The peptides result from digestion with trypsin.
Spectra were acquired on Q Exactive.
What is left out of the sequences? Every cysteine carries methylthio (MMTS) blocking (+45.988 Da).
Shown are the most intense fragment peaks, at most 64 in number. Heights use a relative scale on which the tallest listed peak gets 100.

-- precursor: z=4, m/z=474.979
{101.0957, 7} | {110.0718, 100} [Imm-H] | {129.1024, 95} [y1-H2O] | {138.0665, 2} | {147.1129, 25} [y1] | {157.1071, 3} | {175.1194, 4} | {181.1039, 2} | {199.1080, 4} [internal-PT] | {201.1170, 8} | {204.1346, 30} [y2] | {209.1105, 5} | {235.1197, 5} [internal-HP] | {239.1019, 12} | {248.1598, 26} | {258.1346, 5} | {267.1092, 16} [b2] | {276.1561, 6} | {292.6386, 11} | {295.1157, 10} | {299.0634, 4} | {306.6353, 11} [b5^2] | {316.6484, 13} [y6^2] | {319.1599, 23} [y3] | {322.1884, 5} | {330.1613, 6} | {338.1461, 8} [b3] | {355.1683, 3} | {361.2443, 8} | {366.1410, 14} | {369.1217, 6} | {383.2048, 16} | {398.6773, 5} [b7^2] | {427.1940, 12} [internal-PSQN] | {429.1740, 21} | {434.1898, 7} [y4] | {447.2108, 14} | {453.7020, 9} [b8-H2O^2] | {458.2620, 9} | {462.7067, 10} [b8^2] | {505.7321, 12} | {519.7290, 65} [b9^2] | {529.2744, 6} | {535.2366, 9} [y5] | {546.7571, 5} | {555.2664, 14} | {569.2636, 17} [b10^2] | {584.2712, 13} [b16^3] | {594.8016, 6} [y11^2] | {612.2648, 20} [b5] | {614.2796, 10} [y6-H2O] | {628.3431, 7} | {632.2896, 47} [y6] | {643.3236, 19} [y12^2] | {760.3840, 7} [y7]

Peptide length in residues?
17 residues long.

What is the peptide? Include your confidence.
HEAHHPSQNVKPTDN(deam)GK, probability 99%

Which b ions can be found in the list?
b2, b3, b5, b7, b8, b9, b10 and b16.

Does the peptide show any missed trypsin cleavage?
None were missed.